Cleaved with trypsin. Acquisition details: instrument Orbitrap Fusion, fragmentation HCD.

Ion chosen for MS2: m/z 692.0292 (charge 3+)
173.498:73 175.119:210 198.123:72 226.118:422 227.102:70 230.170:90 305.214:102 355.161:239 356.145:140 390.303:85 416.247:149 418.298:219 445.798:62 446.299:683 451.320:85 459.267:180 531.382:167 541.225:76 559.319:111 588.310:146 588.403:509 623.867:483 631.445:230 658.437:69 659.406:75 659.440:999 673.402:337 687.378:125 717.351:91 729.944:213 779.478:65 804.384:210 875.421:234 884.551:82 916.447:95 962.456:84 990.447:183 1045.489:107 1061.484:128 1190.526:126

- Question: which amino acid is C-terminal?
  R, arginine.

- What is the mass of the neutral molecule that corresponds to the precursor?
  (m/z − 1.00728) × 3 = 2073.066 Da.

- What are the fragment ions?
  y1 = 175.12; internal PQ-CO = 198.12; internal PQ = 226.12; cleaved tag = 305.21; internal PQE = 355.16; a1 = 390.30; b1 = 418.30; y4 = 459.27; b2 = 531.38; internal PQEAD = 541.23; y5 = 588.31; b3 = 588.40; a4 = 631.45; b4 = 659.44; y6 = 717.35; y7 = 804.38; y8 = 875.42; b6 = 884.55; y9 = 990.45; y10 = 1061.48; y11 = 1190.53

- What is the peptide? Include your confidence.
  {"[+304.2071]-LLGAPQEADASEEGVQR": 0.99}

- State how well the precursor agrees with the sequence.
  Compared with the calculated m/z (692.0294), the error amounts to -0.3 ppm.